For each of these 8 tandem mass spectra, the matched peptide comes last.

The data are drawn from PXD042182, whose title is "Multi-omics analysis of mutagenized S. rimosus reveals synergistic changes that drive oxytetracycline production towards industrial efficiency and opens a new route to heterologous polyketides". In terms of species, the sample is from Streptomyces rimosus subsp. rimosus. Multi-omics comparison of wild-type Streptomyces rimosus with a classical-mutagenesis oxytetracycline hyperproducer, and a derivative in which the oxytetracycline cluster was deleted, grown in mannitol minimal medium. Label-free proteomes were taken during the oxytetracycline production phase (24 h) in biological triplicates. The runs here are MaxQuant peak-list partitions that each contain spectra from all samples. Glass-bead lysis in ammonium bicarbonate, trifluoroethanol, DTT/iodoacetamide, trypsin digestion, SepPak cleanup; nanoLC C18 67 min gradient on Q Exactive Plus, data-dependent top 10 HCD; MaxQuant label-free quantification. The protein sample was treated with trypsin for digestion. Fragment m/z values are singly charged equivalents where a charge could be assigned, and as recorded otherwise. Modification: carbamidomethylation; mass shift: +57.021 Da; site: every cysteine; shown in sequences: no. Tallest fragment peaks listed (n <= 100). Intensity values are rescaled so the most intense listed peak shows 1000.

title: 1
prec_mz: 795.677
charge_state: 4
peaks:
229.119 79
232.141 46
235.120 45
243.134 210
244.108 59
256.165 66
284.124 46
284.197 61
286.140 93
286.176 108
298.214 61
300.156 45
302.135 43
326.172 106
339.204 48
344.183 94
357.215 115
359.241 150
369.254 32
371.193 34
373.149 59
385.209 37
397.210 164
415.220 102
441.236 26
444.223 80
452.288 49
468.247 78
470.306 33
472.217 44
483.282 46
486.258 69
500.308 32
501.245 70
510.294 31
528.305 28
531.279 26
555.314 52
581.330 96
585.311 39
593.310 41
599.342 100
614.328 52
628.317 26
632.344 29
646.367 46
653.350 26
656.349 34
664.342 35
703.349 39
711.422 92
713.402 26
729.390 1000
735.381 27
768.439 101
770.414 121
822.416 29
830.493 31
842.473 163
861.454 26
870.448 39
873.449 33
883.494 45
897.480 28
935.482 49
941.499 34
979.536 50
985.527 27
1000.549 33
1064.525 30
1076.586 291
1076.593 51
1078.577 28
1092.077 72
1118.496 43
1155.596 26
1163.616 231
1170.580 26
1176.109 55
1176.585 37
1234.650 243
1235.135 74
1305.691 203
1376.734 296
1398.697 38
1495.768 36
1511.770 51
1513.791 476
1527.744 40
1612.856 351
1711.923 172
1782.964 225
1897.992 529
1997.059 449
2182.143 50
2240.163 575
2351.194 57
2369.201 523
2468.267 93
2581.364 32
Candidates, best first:
#1 LETALALVEGWVDAVVHAAASPHLPSADALR: 0.99
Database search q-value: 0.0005 | Protein's organism: Streptomyces rimosus | Precursor neutral mass: 3178.679 Da | Residues whose order the peaks leave open: L1-E2, S26-D28, A29-R31
Peak identities:
ion	m/z
y3	359.241
y6	632.344
y7	729.390
y8	842.473
y9	979.536
y10	1076.586
y11	1163.616
y12	1234.650
y13	1305.691
y13(2+)	653.350
y14	1376.734
y15	1513.791
y16	1612.856
y17	1711.923
y18	1782.964
y19	1897.992
y20	1997.059
y21(2+)	1092.077
y22	2240.163
y23	2369.201
y24	2468.267
y25	2581.364
b2	243.134
b3	344.183
b4	415.220
b5	528.305
b6	599.342
y6-H2O	614.328
y15-H2O	1495.768
y23-H2O	2351.194
y23-H2O(2+)	1176.109
y23-NH3(2+)	1176.585
b3-H2O	326.172
b4-H2O	397.210
b5-H2O	510.294
b6-H2O	581.330
a5	500.308
int VE	229.119
int PH	235.120
int GW	244.108
int ALA	256.165
int ETA-H2O	284.124
int ALV	284.197
int VEG	286.140
int TAL	286.176
int LAL	298.214
int DAL	300.156
int ETA	302.135
int TALA	357.215
int ADAL	371.193
int EGW	373.149
int VDAV	385.209
int VEGW	472.217

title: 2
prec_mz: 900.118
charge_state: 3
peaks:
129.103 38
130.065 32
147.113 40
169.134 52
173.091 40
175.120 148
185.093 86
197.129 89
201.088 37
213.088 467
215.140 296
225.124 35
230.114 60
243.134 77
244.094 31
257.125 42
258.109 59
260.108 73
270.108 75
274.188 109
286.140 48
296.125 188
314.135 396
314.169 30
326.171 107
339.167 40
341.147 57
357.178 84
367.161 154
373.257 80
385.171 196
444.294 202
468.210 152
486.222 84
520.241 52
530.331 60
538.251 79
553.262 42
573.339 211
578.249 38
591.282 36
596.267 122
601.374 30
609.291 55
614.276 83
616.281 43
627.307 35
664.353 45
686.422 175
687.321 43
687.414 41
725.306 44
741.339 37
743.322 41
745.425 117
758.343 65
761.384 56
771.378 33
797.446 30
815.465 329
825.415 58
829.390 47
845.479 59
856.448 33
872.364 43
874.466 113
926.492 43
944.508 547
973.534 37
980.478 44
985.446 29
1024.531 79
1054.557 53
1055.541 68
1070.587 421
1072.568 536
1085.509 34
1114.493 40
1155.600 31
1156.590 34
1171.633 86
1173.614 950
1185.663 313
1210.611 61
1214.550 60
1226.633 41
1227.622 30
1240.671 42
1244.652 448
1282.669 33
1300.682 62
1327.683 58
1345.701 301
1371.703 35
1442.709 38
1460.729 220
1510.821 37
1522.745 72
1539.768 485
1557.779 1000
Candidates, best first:
#1 MQQDLAAAQQELAETPVEGSAGGGLVK: 0.90
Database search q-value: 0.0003 | Protein's organism: Streptomyces rimosus | Precursor neutral mass: 2697.332 Da | Residues whose order the peaks leave open: M1-Q2, Q3-L5, G19-S20, G22-V26
Peak identities:
ion	m/z
y1	147.113
y6	530.331
y7	601.374
y9	745.425
y10	874.466
y11	973.534
y12	1070.587
y13	1171.633
y14	1300.682
y15	1371.703
b2	260.108
b5	616.281
b6	687.321
b7	758.343
b8	829.390
b10	1085.509
b11	1214.550
y1-H2O	129.103
y10-H2O	856.448
y14-H2O	1282.669
y19-H2O(2+)	926.492

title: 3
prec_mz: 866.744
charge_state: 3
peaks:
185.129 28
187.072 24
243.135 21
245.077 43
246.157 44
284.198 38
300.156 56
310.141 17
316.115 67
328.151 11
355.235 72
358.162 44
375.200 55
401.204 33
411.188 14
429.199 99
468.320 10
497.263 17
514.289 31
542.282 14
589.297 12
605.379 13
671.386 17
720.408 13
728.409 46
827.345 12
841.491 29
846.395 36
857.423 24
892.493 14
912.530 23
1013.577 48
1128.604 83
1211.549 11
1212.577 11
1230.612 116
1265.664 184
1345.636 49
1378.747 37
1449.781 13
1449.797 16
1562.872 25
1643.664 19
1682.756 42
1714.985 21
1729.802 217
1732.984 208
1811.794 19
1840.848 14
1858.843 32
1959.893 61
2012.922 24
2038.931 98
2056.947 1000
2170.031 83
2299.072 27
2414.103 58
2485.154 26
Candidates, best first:
#1 IADELPTEPTADDLRDQEVDEAR: 0.99
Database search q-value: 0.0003 | Protein's organism: Streptomyces rimosus | Precursor neutral mass: 2597.210 Da | Residues whose order the peaks leave open: P9-D12, L14-D16, Q17-E18, V19-D20, A22-R23
Peak identities:
ion	m/z
y2	246.157
y3	375.200
y5	589.297
y7	846.395
y10	1230.612
y11	1345.636
y15	1729.802
y16	1858.843
y17	1959.893
y18	2056.947
y19	2170.031
y20	2299.072
y21	2414.103
y22	2485.154
b2	185.129
b3	300.156
b4	429.199
b5	542.282
y16-H2O	1840.848
y18-H2O	2038.931
b4-H2O	411.188
a4	401.204
a5	514.289
int AD	187.072
int EL	243.135
int DE	245.077
int PTE-H2O	310.141
int ADE	316.115
int PTE	328.151
int DEL	358.162

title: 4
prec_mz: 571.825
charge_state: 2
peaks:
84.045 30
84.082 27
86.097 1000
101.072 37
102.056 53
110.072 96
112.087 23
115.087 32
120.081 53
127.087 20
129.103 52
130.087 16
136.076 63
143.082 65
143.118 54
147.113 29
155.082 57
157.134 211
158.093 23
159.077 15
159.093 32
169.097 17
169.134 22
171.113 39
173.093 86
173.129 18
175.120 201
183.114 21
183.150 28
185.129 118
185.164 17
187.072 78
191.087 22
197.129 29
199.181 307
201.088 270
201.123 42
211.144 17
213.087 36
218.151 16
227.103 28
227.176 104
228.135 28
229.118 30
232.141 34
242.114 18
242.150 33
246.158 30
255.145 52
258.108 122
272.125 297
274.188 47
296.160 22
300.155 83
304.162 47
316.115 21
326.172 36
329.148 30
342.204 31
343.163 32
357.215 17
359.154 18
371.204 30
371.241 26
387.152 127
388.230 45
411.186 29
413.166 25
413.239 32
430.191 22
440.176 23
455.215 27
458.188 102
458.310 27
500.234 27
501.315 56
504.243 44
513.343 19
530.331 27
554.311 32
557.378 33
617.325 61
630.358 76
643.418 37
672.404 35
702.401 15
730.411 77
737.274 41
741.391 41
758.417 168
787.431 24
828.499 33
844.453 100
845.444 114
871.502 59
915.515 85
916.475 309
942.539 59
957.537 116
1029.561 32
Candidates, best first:
#1 LIADLLAEER: 0.99
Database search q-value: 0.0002 | Protein's organism: Streptomyces rimosus | Precursor neutral mass: 1141.635 Da | Residues whose order the peaks leave open: A7-E8
Peak identities:
ion	m/z
y1	175.120
y2	304.162
y4	504.243
y5	617.325
y6	730.411
y7	845.444
y8	916.475
y9	1029.561
b2	227.176
b4	413.239
y1-NH3	158.093
a2	199.181
int IAD	300.155
int DLL	342.204
imm. E-H2O	84.045
imm. L/I	86.097
imm. E	102.056
imm. R-NH3	112.087

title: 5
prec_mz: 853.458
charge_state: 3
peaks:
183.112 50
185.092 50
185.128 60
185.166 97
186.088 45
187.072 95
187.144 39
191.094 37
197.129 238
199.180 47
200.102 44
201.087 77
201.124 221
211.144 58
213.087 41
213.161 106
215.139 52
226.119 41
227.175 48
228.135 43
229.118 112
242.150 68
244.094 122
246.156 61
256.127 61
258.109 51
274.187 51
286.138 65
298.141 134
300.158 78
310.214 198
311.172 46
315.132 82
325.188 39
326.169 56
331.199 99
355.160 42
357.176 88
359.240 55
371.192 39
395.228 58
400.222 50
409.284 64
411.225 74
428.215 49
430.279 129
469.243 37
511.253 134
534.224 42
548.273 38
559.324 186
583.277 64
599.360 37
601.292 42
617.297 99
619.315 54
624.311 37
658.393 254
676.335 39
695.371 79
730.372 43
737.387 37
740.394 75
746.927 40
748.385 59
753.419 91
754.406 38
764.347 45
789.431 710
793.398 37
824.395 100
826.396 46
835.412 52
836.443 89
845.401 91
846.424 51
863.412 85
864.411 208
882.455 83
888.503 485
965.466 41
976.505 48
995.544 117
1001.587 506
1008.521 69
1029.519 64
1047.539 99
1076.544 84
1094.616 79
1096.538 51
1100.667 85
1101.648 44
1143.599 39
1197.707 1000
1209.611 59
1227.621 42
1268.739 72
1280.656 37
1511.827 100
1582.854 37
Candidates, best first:
#1 EVSIGDYVLAGGEAPVLVMVEAIAR: 0.99
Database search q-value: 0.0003 | Protein's organism: Streptomyces rimosus | Precursor neutral mass: 2557.352 Da | Residues whose order the peaks leave open: E1-V2, S3-D6, G11-E13, A24-R25
Peak identities:
ion	m/z
y2	246.156
y3	359.240
y4	430.279
y5	559.324
y6	658.393
y7	789.431
y8	888.503
y9	1001.587
y10	1100.667
y11	1197.707
y11(2+)	599.360
y12	1268.739
y15	1511.827
y16	1582.854
b2	229.118
b6	601.292
b7	764.347
b8	863.412
b9	976.505
b10	1047.539
b3-H2O	298.141
b4-H2O	411.225
b6-H2O	583.277
b8-H2O	845.401
b10-H2O	1029.519
a2	201.124
int LA	185.128
int VL-CO	185.166
int AGG	186.088
int GE	187.072
int PV	197.129
int EA	201.087
int VL	213.161
int LAG	242.150
int GGE	244.094
int GEA	258.109
int VEA	300.158
int PVL	310.214
int AGGE	315.132
int GEAP	355.160
int PVLV	409.284

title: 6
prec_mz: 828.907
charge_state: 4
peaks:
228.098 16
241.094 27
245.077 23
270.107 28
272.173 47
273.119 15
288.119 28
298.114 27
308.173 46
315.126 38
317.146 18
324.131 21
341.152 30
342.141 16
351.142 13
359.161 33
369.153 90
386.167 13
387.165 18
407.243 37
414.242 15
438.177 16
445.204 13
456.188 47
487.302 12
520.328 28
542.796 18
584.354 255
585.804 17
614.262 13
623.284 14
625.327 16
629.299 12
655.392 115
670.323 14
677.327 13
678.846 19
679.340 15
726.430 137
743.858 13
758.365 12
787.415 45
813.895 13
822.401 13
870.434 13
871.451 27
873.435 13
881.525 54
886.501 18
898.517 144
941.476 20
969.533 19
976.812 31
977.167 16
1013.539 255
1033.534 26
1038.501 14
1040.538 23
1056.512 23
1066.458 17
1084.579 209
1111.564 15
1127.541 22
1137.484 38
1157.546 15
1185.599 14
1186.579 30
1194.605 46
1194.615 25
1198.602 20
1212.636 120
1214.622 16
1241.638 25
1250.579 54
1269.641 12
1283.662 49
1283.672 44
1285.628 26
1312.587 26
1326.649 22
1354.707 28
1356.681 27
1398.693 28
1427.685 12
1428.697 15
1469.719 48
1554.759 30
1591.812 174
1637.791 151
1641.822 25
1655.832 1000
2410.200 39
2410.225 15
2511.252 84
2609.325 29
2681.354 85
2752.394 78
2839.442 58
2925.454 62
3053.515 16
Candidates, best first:
#1 GGSGGASSAAVTPARDESIASEAAQADATAAPSKPR: 0.99
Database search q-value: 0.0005 | Protein's organism: Streptomyces rimosus | Precursor neutral mass: 3311.599 Da | Residues whose order the peaks leave open: G1-A6, A10-V11, P13-I19, A20-E22, S33-K34, P35-R36
Peak identities:
ion	m/z
y2	272.173
y4	487.302
y5	584.354
y6	655.392
y7	726.430
y8(2+)	414.242
y9	898.517
y10	1013.539
y11	1084.579
y11(2+)	542.796
y12	1212.636
y13	1283.672
y14	1354.707
y17	1641.822
y24	2410.200
y25	2511.252
y27	2681.354
y28	2752.394
y29	2839.442
b6	387.165
y12-H2O	1194.615
b4-H2O	241.094
b5-H2O	298.114
b6-H2O	369.153
b7-H2O	456.188
b9-H2O	614.262
int DE	245.077
int ASE-H2O	270.107
int SGGA	273.119
int ASE	288.119
int ASSA	317.146
int ASEA	359.161
int AQAD	386.167

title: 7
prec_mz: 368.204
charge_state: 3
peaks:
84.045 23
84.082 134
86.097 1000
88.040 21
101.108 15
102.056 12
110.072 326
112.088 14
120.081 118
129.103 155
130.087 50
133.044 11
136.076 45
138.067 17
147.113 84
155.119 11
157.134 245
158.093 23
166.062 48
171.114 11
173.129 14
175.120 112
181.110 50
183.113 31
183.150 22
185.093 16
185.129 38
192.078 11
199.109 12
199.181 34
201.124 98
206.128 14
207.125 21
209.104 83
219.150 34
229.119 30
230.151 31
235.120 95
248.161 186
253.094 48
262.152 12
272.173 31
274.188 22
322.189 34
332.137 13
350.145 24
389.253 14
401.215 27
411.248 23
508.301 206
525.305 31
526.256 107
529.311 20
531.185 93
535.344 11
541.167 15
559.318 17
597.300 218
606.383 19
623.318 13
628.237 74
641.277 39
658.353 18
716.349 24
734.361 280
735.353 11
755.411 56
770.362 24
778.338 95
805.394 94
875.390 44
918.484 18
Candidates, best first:
#1 AIIAHASTYR: 0.99
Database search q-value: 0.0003 | Protein's organism: Streptomyces rimosus | Precursor neutral mass: 1101.590 Da | Residues whose order the peaks leave open: A1-I2, A6-Y9
Peak identities:
ion	m/z
y1	175.120
y5	597.300
y6	734.361
y7	805.394
y8	918.484
b2	185.129
y1-NH3	158.093
y6-H2O	716.349
a2	157.134
int AH-CO	181.110
int AH	209.104
int IAH	322.189
imm. L/I	86.097
imm. H	110.072
imm. R-NH3	112.088
imm. Y	136.076

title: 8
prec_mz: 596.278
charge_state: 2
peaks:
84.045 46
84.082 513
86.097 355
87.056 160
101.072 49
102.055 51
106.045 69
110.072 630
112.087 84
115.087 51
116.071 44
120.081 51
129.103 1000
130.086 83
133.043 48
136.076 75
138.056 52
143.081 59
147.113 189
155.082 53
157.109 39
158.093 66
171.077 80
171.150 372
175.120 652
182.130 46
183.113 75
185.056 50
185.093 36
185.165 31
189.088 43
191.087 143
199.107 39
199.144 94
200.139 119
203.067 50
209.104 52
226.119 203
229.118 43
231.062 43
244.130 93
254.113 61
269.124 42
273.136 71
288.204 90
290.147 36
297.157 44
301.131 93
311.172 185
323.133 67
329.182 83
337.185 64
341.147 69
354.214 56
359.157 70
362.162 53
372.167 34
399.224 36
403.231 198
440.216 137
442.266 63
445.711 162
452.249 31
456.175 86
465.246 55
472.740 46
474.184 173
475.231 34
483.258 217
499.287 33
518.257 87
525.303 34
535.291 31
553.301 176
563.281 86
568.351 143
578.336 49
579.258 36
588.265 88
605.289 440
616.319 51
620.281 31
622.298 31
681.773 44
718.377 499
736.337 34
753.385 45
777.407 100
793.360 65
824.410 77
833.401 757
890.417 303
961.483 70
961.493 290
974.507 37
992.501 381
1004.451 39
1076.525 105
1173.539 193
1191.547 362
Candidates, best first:
#1 DDKDLSDIDR: 0.99
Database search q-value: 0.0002 | Protein's organism: Streptomyces rimosus | Precursor neutral mass: 1190.541 Da | Residues whose order the peaks leave open: none
Peak identities:
ion	m/z
y1	175.120
y2	290.147
y3	403.231
y4	518.257
y5	605.289
y6	718.377
y7	833.401
y8	961.493
y9	1076.525
b2	231.062
b3	359.157
b4	474.184
y1-H2O	157.109
y1-NH3	158.093
y5-NH3	588.265
y8-NH3(2+)	472.740
b3-H2O	341.147
b4-H2O	456.175
a2	203.067
prec	1191.547
imm. K-NH3	84.082
imm. L/I	86.097
imm. R-NH3	112.087